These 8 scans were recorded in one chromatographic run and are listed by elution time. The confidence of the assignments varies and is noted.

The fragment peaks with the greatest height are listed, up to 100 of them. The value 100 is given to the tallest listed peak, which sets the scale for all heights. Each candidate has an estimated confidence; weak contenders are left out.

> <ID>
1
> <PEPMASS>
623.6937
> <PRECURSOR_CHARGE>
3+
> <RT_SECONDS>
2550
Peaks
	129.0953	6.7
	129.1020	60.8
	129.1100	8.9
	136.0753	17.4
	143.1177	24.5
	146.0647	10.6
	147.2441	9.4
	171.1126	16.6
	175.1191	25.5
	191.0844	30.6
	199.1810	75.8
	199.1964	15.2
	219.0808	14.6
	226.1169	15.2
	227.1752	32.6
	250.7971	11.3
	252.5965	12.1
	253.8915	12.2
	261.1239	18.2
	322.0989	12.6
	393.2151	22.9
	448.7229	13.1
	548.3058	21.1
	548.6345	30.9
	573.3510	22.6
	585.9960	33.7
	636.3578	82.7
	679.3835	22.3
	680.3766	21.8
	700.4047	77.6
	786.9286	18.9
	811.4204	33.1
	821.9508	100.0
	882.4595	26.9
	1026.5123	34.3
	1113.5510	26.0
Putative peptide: ILAGDKPYILPDELRR 90%
Elemental formula: C85H141N23O24; Error: +3.9 ppm; Intensity explained: 50%; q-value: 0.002; Observed mass: 1868.059 Da
Fragment matches:
- 821.95: y14++
- 636.36: y10++
- 700.40: y11++
- 199.18: a2
- 586.00: y15+++
- 227.18: b2
- 175.12: y1
- 393.22: y6++
- 573.35: y4
- 261.12: PY internal
- 136.08: immonium Y

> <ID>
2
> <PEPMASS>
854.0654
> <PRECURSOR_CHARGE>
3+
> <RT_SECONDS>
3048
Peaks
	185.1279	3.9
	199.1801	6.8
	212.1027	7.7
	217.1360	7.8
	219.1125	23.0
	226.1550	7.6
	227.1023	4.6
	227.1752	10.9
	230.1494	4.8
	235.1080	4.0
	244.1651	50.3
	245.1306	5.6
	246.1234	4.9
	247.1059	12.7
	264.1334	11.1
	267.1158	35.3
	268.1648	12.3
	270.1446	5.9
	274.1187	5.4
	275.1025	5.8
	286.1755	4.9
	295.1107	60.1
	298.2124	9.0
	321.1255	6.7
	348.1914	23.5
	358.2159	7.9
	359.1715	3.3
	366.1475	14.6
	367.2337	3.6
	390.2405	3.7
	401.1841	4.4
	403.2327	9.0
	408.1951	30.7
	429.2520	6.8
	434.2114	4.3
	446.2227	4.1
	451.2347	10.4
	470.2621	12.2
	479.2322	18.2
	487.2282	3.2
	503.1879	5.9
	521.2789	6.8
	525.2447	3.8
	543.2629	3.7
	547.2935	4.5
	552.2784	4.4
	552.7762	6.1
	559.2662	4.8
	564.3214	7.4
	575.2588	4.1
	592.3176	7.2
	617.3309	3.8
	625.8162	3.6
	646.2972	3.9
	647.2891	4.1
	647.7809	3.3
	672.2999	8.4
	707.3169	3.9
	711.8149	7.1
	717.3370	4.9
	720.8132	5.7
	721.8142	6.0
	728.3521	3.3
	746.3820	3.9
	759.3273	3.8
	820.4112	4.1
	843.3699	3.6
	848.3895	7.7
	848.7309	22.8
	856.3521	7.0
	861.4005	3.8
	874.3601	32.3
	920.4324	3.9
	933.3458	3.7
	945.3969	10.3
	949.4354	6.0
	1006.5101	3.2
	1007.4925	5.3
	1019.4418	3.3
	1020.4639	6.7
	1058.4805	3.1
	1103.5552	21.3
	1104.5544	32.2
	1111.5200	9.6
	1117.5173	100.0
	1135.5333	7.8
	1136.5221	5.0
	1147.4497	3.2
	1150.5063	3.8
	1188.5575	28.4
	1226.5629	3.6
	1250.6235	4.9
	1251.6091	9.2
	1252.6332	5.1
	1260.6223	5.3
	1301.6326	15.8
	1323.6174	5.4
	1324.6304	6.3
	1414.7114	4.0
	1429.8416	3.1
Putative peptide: QYGGDGKEDMTKFPNFQFPEPK 90%
Elemental formula: C116H166N28O36S; Error: +0.1 ppm; Intensity explained: 19%; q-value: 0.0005; Observed mass: 2559.174 Da
Fragment matches:
- 244.17: y2
- 848.73: precursor-NH3+++ isotope
- 1103.56: y9
- 470.26: y4
- 264.13: a2
- 848.39: precursor-NH3+++
- 226.16: y2-H2O
- 552.78: y9++ isotope
- 503.19: b5-H2O
- 275.10: b2-NH3
- 720.81: b13-NH3++
- 274.12: b2-H2O
- 1250.62: y10
- 552.28: y9++
- 617.33: y5
- 1150.51: b20-NH3++
- 625.82: y10++
- 1006.51: y8

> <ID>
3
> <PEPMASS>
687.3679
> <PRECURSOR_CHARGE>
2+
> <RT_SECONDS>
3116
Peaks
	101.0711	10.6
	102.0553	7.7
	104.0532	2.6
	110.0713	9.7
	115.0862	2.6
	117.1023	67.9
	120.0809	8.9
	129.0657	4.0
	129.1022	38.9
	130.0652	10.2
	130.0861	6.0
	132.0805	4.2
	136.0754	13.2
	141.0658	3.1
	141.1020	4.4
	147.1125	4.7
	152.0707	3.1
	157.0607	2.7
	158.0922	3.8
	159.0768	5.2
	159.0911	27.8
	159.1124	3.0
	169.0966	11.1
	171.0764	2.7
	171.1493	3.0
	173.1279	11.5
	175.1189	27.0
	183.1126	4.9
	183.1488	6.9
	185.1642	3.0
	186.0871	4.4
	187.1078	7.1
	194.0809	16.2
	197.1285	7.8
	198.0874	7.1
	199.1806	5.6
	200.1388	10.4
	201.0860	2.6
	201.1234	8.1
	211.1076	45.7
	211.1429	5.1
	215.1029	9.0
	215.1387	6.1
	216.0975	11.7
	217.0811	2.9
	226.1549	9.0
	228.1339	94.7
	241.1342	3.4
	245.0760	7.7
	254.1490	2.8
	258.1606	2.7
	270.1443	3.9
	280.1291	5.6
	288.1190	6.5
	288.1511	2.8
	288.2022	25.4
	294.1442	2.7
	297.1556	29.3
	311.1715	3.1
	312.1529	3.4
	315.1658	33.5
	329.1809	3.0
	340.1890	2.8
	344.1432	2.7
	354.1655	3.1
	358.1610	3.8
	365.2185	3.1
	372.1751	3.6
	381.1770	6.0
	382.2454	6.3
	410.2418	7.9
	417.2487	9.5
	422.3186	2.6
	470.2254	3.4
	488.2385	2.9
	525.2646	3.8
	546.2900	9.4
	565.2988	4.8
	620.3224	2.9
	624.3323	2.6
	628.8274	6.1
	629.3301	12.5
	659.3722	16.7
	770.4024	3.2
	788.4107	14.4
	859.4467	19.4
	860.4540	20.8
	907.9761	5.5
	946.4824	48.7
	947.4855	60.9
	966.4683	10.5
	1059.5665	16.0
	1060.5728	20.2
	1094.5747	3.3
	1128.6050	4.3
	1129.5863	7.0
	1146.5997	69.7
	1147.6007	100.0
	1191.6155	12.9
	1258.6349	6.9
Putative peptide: VQSLSAELEELR 99%
Elemental formula: C58H100N16O22; Error: +1.0 ppm; Intensity explained: 50%; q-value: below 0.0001; Observed mass: 1372.721 Da
Fragment matches:
- 228.13: b2
- 1146.60: y10
- 946.48: y8
- 211.11: b2-NH3
- 315.17: b3
- 297.16: b3-H2O
- 175.12: y1
- 288.20: y2
- 860.45: y7 isotope
- 1060.57: y9 isotope
- 859.45: y7
- 659.37: y5
- 1059.57: y9
- 788.41: y6
- 216.10: QS internal
- 173.13: SL-CO internal
- 101.07: immonium Q
- 200.14: a2
- 417.25: y3
- 546.29: y4
- 201.12: SL internal
- 410.24: b4-H2O
- 102.06: immonium E
- 198.09: QS-H2O internal
- 288.12: SAE internal
- 628.83: y11-H2O++
- 159.08: SA internal
- 183.11: SL-H2O internal
- 158.09: y1-NH3
- 372.18: ELE internal
- 770.40: y6-H2O
- 311.17: QSL-H2O internal
- 354.17: ELE-H2O internal
- 141.07: SA-H2O internal
- 329.18: QSL internal
- 201.09: AE internal

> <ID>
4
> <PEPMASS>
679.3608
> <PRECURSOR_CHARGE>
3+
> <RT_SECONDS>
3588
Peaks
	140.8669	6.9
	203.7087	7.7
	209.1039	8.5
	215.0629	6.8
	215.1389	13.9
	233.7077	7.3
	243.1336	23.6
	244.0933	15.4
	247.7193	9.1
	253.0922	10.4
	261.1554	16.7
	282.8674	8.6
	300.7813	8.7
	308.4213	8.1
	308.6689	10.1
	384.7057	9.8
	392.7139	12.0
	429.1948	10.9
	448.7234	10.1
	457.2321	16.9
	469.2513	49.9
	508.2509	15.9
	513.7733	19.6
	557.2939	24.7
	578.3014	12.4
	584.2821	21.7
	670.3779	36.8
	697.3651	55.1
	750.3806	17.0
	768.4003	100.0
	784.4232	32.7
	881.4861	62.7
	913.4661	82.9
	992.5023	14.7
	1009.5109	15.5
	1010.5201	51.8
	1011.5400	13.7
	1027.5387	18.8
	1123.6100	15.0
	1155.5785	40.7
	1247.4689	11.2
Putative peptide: KVEAENIEPLRSIGHESK 65%; else something unlisted 35%
Observed mass: 2035.061 Da
Fragment matches:
- 913.47: b8
- 1010.52: b9
- 784.42: b7
- 557.29: b5
- 457.23: b8++
- 1123.61: b10
- 992.50: b9-H2O
- 392.71: b7++
- 448.72: b8-NH3++

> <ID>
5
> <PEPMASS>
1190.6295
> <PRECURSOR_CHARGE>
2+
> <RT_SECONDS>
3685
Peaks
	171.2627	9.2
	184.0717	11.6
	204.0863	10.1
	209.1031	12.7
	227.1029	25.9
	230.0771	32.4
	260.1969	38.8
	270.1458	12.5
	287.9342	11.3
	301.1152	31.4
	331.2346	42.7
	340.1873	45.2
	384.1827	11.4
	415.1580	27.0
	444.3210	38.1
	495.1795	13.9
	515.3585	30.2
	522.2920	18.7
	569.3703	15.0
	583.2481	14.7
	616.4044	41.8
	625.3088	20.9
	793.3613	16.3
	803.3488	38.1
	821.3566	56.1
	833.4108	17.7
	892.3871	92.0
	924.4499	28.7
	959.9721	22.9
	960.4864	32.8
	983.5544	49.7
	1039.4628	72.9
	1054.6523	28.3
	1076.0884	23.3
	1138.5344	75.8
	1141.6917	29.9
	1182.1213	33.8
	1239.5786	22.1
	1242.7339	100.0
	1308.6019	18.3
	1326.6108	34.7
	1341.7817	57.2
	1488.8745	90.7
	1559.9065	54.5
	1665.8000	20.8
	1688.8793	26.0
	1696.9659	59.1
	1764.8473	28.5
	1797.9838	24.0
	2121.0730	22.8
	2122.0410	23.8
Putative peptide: NDANPATHAFVTSPELVTALAIK 99%
Elemental formula: C106H170N28O34; Error: +0.4 ppm; Intensity explained: 89%; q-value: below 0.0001; Observed mass: 2379.244 Da
Fragment matches:
- 1242.73: y12
- 892.39: b9
- 1488.87: y14
- 1138.53: b11
- 1039.46: b10
- 1696.97: y16
- 1341.78: y13
- 821.36: b8
- 1559.91: y15
- 983.55: y19++
- 340.19: PEL internal
- 331.23: y3
- 616.40: y6
- 260.20: y2
- 444.32: y4
- 803.35: b8-H2O
- 1326.61: b13
- 1182.12: precursor-NH3++
- 230.08: b2
- 301.12: b3
- 515.36: y5
- 1141.69: y11
- 924.45: b18-H2O++
- 1764.85: b17
- 1054.65: y10
- 415.16: b4
- 227.10: PE internal
- 1076.09: y21++
- 959.97: b19-H2O++
- 2121.07: b21
- 1239.58: b12
- 625.31: PATHAF internal
- 1665.80: b16
- 1308.60: b13-H2O
- 833.41: b16++
- 793.36: a8
- 583.25: b6
- 495.18: b5-NH3
- 209.10: HA internal
- 270.15: PAT internal

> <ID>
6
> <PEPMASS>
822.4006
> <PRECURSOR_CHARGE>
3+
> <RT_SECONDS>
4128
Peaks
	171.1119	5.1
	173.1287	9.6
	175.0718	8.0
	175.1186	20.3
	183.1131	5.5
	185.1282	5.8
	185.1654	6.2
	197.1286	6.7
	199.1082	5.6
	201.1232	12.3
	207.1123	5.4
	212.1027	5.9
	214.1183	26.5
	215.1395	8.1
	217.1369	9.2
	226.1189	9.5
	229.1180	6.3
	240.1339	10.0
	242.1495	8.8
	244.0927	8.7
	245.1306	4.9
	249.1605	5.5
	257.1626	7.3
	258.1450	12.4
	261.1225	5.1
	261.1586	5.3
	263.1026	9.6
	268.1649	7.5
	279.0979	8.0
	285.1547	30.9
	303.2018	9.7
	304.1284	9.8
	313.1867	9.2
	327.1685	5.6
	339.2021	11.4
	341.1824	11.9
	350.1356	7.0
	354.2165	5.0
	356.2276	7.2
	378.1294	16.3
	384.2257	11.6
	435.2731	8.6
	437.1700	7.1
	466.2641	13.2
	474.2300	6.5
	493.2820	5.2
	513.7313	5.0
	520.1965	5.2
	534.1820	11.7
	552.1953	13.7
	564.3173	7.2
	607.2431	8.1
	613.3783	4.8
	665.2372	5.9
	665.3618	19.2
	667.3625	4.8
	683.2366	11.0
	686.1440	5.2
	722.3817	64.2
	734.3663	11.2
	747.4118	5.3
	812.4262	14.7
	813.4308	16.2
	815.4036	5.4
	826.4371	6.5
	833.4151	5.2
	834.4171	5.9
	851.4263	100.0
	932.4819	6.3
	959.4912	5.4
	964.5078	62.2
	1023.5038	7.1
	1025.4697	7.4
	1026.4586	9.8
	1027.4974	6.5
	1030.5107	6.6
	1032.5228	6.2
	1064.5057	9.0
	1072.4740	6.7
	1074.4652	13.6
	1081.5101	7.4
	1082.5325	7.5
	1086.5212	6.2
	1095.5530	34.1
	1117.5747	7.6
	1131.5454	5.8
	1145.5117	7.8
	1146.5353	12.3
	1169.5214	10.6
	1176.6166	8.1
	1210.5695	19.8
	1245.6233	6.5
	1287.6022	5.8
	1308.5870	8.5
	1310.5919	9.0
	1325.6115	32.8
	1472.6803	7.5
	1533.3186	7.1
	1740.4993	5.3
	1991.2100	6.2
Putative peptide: AAAAVGQSGLMSLYDAM(ox)FAQYGVK 90%
Elemental formula: C109H169N27O34S2; Error: +1.3 ppm; Intensity explained: 15%; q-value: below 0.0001; Observed mass: 2464.180 Da
Fragment matches:
- 285.15: b4
- 214.12: b3
- 665.36: y6
- 812.43: y7
- 466.26: y4
- 384.23: b5
- 303.20: y3
- 1308.59: y11
- 1145.51: y10
- 356.23: a5
- 1030.51: y9
- 1027.50: b12-NH3
- 826.44: b10

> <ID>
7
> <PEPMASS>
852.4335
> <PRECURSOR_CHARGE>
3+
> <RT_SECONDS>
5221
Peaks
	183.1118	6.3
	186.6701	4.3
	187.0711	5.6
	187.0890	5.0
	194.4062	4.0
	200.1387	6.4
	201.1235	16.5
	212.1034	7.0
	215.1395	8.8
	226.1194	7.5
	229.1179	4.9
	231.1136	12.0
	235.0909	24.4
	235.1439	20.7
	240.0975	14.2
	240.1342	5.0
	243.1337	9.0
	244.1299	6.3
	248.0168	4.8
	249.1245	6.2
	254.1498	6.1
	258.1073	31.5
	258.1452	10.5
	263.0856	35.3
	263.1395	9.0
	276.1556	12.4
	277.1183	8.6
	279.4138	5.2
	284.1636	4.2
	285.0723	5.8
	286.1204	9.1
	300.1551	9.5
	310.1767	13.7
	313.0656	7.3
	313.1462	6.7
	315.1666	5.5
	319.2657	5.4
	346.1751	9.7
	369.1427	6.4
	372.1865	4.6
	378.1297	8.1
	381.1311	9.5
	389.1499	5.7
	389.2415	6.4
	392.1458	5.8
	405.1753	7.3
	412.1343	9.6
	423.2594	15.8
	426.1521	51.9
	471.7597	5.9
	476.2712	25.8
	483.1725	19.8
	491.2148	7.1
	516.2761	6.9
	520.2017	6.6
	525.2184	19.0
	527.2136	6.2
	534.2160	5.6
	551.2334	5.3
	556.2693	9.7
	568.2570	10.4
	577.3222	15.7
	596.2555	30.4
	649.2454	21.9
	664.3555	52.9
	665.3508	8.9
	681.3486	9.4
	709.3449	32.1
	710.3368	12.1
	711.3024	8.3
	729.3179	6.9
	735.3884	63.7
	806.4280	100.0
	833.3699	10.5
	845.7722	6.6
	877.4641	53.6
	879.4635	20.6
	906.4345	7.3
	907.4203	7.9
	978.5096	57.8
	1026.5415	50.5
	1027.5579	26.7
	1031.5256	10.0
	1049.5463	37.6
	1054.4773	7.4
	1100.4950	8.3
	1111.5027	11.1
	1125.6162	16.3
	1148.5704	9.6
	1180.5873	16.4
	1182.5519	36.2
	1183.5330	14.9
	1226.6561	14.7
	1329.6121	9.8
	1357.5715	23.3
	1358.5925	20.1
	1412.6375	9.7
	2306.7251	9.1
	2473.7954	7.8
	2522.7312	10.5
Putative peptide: EIYEHGPVEGAFTVFDDLILYK 90%
Elemental formula: C121H175N25O36; Error: +6.1 ppm; Intensity explained: 16%; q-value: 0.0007; Observed mass: 2554.279 Da
Fragment matches:
- 1026.54: y8
- 1182.55: b11
- 1125.62: y9
- 423.26: y3
- 1226.66: y10
- 310.18: y2
- 1111.50: b10
- 1329.61: b12
- 1412.64: b13-H2O
- 1148.57: y20-NH3++
- 243.13: b2
- 215.14: a2
- 711.30: b6-H2O
- 907.42: b8-H2O
- 1054.48: b9
- 729.32: b6

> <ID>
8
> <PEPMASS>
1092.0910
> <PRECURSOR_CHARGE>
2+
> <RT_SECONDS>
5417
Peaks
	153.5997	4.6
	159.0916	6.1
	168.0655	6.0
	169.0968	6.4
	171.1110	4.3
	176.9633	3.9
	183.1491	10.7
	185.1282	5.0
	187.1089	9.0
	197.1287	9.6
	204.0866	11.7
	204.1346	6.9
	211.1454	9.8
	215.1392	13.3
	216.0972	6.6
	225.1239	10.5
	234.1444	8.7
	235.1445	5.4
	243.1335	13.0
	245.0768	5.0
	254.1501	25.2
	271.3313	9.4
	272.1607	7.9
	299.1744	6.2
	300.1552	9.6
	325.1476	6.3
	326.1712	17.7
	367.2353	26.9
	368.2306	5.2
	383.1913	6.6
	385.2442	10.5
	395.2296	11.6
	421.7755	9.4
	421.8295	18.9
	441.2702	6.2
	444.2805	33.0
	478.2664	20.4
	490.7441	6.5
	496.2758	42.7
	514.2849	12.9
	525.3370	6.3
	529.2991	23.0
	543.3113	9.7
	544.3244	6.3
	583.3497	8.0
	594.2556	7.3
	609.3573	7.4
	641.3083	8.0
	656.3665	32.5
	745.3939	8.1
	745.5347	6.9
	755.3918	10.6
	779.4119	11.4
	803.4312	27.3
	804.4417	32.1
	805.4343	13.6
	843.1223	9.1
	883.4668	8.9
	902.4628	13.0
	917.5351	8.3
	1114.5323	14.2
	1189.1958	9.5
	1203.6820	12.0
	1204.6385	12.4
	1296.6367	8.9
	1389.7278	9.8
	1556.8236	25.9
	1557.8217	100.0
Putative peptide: ELGLTLPAWTNAIFPDPLSK 90%
Elemental formula: C103H159N23O29; Error: +0.0 ppm; Intensity explained: 32%; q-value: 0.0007; Observed mass: 2182.167 Da
Fragment matches:
- 496.28: b5-H2O
- 444.28: y4
- 656.37: y6
- 803.43: y7
- 1556.82: y14
- 326.17: DPL internal
- 215.14: a2
- 243.13: b2
- 514.28: b5
- 395.23: b4-H2O
- 225.12: b2-H2O
- 385.24: LGLT internal
- 300.16: b3
- 234.14: y2
- 272.16: a3
- 609.36: b6-H2O
- 159.09: immonium W

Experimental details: Derived from Diaphorina citri. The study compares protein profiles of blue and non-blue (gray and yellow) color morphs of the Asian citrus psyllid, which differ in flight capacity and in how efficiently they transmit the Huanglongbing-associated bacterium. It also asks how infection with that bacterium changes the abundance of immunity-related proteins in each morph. Digestion of the proteins employed trypsin. Measurements were performed with Q Exactive as the instrument.